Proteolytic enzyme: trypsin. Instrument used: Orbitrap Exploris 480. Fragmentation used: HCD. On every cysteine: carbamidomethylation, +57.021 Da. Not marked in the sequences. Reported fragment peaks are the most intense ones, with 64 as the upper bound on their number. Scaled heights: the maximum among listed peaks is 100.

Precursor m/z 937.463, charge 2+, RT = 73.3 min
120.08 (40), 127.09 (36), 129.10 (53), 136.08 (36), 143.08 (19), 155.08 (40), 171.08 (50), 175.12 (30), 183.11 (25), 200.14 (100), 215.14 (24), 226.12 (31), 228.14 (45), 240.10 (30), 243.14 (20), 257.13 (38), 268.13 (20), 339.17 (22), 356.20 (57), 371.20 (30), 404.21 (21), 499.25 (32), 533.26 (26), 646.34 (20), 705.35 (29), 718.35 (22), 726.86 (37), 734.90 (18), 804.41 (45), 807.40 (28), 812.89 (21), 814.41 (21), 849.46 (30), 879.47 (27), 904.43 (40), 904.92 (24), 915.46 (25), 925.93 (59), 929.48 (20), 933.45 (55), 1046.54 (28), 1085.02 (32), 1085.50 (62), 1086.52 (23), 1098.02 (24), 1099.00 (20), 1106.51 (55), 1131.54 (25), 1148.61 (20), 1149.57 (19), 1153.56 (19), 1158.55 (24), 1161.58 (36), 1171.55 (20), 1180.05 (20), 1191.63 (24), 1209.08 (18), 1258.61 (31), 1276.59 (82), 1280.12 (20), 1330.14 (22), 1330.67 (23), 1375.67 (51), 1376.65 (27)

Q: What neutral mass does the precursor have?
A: 1872.911 Da, i.e. (m/z − 1.00728) × 2.

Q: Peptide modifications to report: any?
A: Nope.

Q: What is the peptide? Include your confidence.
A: LEQQVDDLESALEQEK
Reliability: 99%

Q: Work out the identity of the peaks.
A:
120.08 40 n/a
127.09 36 n/a
129.10 53 y1-H2O
136.08 36 n/a
143.08 19 n/a
155.08 40 n/a
171.08 50 n/a
175.12 30 n/a
183.11 25 n/a
200.14 100 n/a
215.14 24 a2
226.12 31 n/a
228.14 45 n/a
240.10 30 n/a
243.14 20 b2
257.13 38 n/a
268.13 20 n/a
339.17 22 n/a
356.20 57 QQV internal
371.20 30 b3
404.21 21 y3
499.25 32 b4
533.26 26 y4
646.34 20 y5
705.35 29 n/a
718.35 22 n/a
726.86 37 n/a
734.90 18 n/a
804.41 45 y7
807.40 28 y14-H2O++
812.89 21 n/a
814.41 21 n/a
849.46 30 n/a
879.47 27 n/a
904.43 40 n/a
904.92 24 n/a
915.46 25 n/a
925.93 59 n/a
929.48 20 n/a
933.45 55 y8
1046.54 28 y9
1085.02 32 n/a
1085.50 62 n/a
1086.52 23 n/a
1098.02 24 n/a
1099.00 20 n/a
1106.51 55 n/a
1131.54 25 n/a
1148.61 20 n/a
1149.57 19 n/a
1153.56 19 n/a
1158.55 24 n/a
1161.58 36 y10
1171.55 20 n/a
1180.05 20 n/a
1191.63 24 n/a
1209.08 18 n/a
1258.61 31 n/a
1276.59 82 y11
1280.12 20 n/a
1330.14 22 n/a
1330.67 23 n/a
1375.67 51 y12
1376.65 27 n/a

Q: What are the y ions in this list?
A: y3, y4, y5, y7, y8, y9, y10, y11 and y12.

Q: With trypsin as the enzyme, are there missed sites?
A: Missed cleavages: none.

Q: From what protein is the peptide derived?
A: Myosin heavy chain 7B (myh7b, G1KH46, Anolis carolinensis), residues 1037 to 1052; the same sequence is also encoded elsewhere (other genes: 1).